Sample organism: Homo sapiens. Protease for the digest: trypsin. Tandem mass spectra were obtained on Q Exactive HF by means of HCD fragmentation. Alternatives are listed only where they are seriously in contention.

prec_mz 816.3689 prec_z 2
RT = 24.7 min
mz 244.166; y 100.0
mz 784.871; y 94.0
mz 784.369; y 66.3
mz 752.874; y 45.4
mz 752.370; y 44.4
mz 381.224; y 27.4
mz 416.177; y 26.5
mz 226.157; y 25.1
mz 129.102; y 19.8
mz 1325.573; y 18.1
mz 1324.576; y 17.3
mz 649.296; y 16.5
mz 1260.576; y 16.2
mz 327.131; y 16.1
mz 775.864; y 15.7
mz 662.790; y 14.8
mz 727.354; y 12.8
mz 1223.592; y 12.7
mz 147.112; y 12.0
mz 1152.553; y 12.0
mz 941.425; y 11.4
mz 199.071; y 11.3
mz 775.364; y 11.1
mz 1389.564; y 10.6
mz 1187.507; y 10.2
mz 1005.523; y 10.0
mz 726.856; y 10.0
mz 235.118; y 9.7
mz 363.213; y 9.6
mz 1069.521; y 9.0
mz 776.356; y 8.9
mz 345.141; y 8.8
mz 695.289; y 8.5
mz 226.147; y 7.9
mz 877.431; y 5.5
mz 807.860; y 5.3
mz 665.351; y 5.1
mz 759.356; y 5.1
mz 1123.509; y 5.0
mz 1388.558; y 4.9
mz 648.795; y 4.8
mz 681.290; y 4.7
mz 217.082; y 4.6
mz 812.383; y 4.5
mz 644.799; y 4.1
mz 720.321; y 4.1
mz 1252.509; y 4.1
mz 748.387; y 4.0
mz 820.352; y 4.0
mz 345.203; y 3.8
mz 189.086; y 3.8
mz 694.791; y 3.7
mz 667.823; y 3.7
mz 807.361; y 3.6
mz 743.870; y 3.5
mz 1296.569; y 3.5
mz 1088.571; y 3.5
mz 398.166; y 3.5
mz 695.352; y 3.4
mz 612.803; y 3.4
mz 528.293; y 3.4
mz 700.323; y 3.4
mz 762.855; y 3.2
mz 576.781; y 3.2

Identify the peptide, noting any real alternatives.
1. DTQAM[Oxidation]KEM[Oxidation]HFHPK: 0.99

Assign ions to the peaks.
244.17 -> y2+, 784.87 -> parent-CH4SO++ 13C, 784.37 -> parent-CH4SO++, 381.22 -> y3+, 416.18 -> b4+, 226.16 -> y2-H2O+, 129.10 -> y1-H2O+, 1325.57 -> b11-CH4SO+ 13C, 1324.58 -> b11-CH4SO+, 327.13 -> b3-H2O+, 1223.59 -> y10-CH4SO+, 147.11 -> y1+, 1152.55 -> y9-CH4SO+, 941.43 -> y7+, 199.07 -> b2-H2O+, 1187.51 -> b10-CH4SO+, 1005.52 -> y8-CH4SO+, 363.21 -> y3-H2O+, 1069.52 -> y8+, 345.14 -> b3+, 877.43 -> y7-CH4SO+, 807.86 -> parent-NH3++, 665.35 -> y5+, 1388.56 -> b11+, 217.08 -> b2+, 812.38 -> y6+, 748.39 -> y6-CH4SO+, 820.35 -> b7+, 189.09 -> a2+, 694.79 -> b11++, 807.36 -> parent-H2O++, 398.17 -> b4-H2O+, 528.29 -> y4+

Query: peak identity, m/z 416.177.
m/z 416.177: b4+, the first 4 residues (DTQA), charge 1+.